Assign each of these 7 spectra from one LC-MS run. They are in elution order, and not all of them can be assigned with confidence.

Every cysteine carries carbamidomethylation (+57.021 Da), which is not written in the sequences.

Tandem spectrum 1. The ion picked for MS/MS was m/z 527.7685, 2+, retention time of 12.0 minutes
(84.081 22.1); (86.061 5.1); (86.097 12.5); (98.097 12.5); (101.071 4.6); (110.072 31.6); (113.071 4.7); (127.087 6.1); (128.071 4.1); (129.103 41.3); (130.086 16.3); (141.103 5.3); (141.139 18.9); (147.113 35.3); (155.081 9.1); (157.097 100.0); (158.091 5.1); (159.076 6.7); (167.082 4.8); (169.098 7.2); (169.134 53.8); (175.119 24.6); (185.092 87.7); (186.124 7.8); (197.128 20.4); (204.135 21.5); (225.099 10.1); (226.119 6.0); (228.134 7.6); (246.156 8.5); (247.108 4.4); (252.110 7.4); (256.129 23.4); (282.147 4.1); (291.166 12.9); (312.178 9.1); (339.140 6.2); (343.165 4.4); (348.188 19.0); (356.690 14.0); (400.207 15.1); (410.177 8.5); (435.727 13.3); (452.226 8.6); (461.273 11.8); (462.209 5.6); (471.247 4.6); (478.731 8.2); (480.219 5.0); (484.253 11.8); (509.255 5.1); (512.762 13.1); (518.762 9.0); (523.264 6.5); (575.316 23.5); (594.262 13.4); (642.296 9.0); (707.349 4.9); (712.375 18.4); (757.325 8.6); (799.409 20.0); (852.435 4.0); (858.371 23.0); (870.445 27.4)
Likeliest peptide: (+26.02)-SAASHNIGSGK (prob. 90%)
Cleavages seen: 10 of 10 | Residues whose order the peaks leave open: none
Annotated peaks:
84.081 → immonium K-NH3
86.061 → a1+
86.097 → immonium L/I
110.072 → immonium H
129.103 → y1-H2O+
130.086 → y1-NH3+
147.113 → y1+
157.097 → a2+
159.076 → int(AS)
167.082 → b2-H2O+
185.092 → b2+
186.124 → y2-H2O+
204.135 → y2+
225.099 → int(SH)
228.134 → a3+
252.110 → int(HN)
256.129 → b3+
291.166 → y3+
339.140 → int(SHN)
343.165 → b4+
348.188 → y4+
356.690 → y7++
400.207 → y8++
410.177 → int(ASHN)
435.727 → y9++
452.226 → a5+
461.273 → y5+
462.209 → b5-H2O+
471.247 → y10++
480.219 → b5+
518.762 → precursor-H2O++
575.316 → y6+
594.262 → b6+
707.349 → b7+
712.375 → y7+
799.409 → y8+
852.435 → y9-H2O+
870.445 → y9+

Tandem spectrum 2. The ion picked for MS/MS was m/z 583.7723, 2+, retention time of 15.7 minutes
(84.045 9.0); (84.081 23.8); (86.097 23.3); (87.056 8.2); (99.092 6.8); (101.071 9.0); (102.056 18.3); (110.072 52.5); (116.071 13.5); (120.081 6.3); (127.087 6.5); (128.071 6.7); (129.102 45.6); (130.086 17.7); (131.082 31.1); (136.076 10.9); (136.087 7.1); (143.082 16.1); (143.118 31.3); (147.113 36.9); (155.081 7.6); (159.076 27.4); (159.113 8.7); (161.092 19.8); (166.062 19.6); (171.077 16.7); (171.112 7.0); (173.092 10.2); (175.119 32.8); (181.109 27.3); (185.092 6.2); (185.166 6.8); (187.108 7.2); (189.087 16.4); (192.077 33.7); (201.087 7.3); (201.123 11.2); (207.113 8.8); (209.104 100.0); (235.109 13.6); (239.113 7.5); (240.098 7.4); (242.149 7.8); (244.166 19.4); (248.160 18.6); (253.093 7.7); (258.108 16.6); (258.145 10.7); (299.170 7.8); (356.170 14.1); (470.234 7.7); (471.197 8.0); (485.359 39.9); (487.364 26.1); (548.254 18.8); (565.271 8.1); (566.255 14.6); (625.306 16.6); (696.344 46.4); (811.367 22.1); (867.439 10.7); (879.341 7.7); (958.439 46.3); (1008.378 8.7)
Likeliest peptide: AHFN(+0.98)APSHER (prob. 99%)
Cleavages seen: 6 of 9 | Residues whose order the peaks leave open: P6-E9
Annotated peaks:
84.045 → immonium E-H2O
102.056 → immonium E
110.072 → immonium H
120.081 → immonium F
175.119 → y1+
181.109 → a2+
209.104 → b2+
356.170 → b3+
471.197 → b4+
548.254 → y9++
625.306 → y5+
696.344 → y6+
811.367 → y7+
958.439 → y8+

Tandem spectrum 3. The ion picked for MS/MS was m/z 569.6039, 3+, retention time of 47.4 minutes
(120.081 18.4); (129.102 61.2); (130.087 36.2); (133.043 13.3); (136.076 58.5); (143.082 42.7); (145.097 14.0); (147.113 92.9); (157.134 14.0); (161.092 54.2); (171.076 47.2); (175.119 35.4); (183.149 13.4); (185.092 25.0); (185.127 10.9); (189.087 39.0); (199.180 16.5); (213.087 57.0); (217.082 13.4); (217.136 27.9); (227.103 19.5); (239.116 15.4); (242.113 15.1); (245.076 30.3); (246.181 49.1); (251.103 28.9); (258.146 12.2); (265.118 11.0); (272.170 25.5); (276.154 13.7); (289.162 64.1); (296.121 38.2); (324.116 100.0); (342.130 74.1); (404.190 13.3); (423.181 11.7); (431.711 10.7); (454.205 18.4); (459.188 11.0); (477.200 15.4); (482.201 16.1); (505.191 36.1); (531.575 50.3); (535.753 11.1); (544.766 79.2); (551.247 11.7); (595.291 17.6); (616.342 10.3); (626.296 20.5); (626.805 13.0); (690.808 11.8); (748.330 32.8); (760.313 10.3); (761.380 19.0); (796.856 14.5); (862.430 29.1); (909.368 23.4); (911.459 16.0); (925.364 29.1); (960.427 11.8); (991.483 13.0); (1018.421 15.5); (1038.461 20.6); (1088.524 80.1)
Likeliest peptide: IPDEYPETAEREEK via the M+1 peak (prob. 99%)
Cleavages seen: 9 of 13 | Residues whose order the peaks leave open: P6-E7, A9-E12
Annotated peaks:
129.102 → y1-H2O+
130.087 → y1-NH3+
136.076 → immonium Y
147.113 → y1+
183.149 → a2+
258.146 → y2-H2O+
276.154 → y2+
324.116 → int(PDE-H2O)
342.130 → int(PDE)
431.711 → y7++
505.191 → int(PDEY)
531.575 → y13+++
535.753 → y9-H2O++
544.766 → y9++
626.296 → y10++
690.808 → y11++
748.330 → y12++
761.380 → y6+
796.856 → y13++
862.430 → y7+
1088.524 → y9+

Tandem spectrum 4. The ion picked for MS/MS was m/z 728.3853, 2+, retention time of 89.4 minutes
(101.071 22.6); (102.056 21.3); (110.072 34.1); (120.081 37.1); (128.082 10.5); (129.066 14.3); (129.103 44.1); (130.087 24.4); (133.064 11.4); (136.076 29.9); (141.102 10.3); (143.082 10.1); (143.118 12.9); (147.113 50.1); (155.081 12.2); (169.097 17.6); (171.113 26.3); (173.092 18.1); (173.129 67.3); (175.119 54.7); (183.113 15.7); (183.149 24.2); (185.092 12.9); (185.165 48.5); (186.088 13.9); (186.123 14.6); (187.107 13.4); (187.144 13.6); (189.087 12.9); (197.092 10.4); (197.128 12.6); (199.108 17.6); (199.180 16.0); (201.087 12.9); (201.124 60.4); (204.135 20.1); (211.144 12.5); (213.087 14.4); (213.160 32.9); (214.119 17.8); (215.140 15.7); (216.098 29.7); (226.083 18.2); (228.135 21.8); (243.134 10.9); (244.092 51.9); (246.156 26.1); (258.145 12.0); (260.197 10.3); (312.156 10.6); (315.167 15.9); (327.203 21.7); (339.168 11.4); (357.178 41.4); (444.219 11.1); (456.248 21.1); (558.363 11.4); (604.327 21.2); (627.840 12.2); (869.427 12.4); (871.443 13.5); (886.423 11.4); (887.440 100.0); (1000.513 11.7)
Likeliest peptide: VLNELPADYH(+15.99)LR (prob. 55%)
Annotated peaks:
102.056 → immonium E
110.072 → immonium H
136.076 → immonium Y
175.119 → y1+
185.165 → a2+
213.160 → b2+
327.203 → b3+
339.168 → int(LNE-H2O)
357.178 → int(LNE)
444.219 → y7++
456.248 → b4+
604.327 → y4+
869.427 → y7-H2O+
887.440 → y7+
1000.513 → y8+

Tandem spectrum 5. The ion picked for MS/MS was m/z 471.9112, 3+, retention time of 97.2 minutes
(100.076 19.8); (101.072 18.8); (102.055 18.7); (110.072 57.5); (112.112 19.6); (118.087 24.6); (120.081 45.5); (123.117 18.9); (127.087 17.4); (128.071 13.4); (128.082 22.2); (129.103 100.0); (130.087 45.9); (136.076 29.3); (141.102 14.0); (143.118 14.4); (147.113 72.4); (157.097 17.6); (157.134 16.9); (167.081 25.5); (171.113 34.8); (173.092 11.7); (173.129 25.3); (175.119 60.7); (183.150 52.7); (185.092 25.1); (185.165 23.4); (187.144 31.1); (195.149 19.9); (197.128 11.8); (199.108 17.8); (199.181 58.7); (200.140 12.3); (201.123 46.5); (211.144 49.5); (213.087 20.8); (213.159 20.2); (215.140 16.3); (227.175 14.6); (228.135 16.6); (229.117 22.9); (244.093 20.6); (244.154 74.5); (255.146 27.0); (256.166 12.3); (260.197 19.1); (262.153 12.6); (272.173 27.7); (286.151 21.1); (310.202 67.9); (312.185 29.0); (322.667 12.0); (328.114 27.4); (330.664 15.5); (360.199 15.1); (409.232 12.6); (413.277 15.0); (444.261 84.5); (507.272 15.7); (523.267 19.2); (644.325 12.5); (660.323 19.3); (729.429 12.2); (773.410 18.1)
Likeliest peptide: TPDDIVLH(+15.99)FNAR (prob. 65%)
Annotated peaks:
110.072 → immonium H
120.081 → immonium F
171.113 → a2+
175.119 → y1+
199.108 → b2+
330.664 → y5++
360.199 → y3+
507.272 → y4+
660.323 → y5+
773.410 → y6+

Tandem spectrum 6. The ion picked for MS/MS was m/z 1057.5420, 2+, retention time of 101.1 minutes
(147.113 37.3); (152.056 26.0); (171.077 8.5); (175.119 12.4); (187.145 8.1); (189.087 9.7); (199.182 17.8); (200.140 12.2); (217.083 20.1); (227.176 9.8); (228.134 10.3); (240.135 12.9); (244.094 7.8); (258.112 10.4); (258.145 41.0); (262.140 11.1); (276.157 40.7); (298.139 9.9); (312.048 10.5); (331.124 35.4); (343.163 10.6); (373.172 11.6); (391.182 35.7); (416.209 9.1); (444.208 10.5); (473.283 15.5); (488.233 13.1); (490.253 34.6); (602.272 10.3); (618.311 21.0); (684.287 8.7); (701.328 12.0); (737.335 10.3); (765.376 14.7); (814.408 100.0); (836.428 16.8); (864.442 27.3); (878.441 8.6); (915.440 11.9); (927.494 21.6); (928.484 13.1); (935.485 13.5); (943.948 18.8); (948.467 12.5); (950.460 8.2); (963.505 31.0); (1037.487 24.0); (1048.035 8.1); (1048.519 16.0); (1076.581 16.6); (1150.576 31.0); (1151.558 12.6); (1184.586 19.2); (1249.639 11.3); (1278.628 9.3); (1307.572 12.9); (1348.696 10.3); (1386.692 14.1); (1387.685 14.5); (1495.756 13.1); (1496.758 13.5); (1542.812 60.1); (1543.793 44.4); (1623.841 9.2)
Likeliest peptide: LLGSGNGQHVLSNAFQVDEK via the M+1 peak (prob. 99%)
Cleavages seen: 14 of 19 | Residues whose order the peaks leave open: S4-Q8
Annotated peaks:
147.113 → y1+
199.182 → a2+
200.140 → int(QV-CO)
227.176 → b2+
228.134 → int(QV)
258.145 → y2-H2O+
276.157 → y2+
343.163 → int(QVD)
373.172 → y3-H2O+
391.182 → y3+
490.253 → y4+
618.311 → y5+
765.376 → y6+
836.428 → y7+
864.442 → b9+
915.440 → y17++
943.948 → y18++
950.460 → y8+
963.505 → b10+
1037.487 → y9+
1048.035 → precursor-H2O++
1048.519 → precursor-NH3++
1076.581 → b11+
1150.576 → y10+
1249.639 → y11+
1348.696 → b14+
1386.692 → y12+
1387.685 → y12+ 13C
1495.756 → b15+
1496.758 → y13-H2O+
1623.841 → b16+

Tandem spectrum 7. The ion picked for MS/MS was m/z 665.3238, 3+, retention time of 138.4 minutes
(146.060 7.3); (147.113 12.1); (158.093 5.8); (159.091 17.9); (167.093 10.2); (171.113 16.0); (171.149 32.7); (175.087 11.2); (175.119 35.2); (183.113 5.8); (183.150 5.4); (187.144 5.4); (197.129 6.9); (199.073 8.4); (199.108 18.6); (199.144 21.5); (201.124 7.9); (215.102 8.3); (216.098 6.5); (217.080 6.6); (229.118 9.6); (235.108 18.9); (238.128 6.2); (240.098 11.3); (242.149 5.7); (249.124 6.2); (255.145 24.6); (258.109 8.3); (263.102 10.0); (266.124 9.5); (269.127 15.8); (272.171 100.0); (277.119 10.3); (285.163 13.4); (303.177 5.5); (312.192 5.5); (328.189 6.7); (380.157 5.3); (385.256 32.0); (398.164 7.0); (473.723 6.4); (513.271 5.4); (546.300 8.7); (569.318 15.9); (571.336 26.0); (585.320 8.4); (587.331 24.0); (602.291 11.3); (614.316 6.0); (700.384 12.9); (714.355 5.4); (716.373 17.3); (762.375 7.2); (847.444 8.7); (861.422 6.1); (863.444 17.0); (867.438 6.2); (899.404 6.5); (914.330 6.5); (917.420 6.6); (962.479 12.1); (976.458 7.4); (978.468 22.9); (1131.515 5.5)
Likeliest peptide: VVEQGTSSEVDFEW(+15.99)IPR (prob. 70%)
Annotated peaks:
158.093 → y1-NH3+
159.091 → immonium W
171.149 → a2+
175.119 → y1+
199.073 → int(SE-H2O)
199.144 → b2+
201.124 → int(VE-CO)
215.102 → int(VD)
217.080 → int(SE)
229.118 → int(VE)
235.108 → int(DF-CO)
240.098 → int(EQ-H2O)
249.124 → int(FE-CO)
255.145 → y2-NH3+
258.109 → int(EQ)
263.102 → int(DF)
272.171 → y2+
277.119 → int(FE)
328.189 → b3+
385.256 → y3+
513.271 → b5+
569.318 → y4-H2O+
587.331 → y4+
614.316 → b6+
716.373 → y5+
863.444 → y6+
899.404 → b9-H2O+
917.420 → b9+
978.468 → y7+
1131.515 → b11+

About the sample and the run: Species listed for the study: Caenorhabditis elegans and Homo sapiens. Enzymatic digestion was performed using trypsin. Mass spectrometer Q Exactive HF, fragmentation HCD.